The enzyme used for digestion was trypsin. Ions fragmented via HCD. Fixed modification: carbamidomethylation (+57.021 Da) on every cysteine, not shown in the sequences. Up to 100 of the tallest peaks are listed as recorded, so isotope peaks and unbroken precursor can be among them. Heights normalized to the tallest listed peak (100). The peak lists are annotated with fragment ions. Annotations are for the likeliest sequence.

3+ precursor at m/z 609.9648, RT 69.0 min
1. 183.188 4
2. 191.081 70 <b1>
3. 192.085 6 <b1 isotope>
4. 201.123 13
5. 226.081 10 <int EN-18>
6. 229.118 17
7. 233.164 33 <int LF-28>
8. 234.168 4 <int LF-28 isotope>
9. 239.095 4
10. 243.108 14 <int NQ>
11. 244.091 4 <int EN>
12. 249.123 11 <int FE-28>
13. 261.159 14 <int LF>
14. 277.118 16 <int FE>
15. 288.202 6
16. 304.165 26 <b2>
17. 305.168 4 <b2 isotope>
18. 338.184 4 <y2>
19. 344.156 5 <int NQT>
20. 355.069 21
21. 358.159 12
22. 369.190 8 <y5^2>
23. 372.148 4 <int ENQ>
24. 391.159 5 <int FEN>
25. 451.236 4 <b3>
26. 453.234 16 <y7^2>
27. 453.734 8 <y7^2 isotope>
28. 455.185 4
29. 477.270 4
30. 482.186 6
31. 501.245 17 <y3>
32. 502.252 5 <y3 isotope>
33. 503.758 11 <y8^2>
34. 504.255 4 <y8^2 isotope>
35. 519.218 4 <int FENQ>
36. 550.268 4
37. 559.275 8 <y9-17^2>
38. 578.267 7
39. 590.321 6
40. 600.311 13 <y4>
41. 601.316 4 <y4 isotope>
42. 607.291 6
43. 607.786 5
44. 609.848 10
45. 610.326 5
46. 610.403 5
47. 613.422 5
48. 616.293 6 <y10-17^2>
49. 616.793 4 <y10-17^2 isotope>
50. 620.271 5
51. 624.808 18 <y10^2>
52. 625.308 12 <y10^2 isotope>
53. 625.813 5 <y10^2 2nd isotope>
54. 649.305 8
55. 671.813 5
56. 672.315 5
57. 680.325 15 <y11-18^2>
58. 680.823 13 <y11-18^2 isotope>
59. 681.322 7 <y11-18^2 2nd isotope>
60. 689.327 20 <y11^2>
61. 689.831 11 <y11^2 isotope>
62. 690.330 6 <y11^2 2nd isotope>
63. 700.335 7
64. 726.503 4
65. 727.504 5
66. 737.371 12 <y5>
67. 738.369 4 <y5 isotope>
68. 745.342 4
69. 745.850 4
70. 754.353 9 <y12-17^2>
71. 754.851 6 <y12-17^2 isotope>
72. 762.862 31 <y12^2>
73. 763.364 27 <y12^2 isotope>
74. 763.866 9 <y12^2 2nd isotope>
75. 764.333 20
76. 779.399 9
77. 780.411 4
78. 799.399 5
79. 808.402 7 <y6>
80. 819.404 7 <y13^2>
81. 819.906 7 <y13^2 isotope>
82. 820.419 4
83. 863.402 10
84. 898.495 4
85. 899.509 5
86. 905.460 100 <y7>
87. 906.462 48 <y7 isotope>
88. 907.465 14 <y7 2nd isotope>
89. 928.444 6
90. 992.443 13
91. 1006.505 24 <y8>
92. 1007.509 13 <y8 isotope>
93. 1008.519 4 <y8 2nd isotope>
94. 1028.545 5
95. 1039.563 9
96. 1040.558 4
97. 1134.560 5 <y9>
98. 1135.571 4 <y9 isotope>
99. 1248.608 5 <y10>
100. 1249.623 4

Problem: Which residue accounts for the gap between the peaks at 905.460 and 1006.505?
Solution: Gap: 101.045 | Match: threonine (T) | Residue mass: 101.048

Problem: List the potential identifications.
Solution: (carb)-FLFENQTPAHVYYR, firm, 99%

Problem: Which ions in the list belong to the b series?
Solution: b1, b2 and b3.

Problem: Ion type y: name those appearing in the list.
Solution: y2, y3, y4, y5, y6, y7, y8, y9, y10, y11, y12 and y13.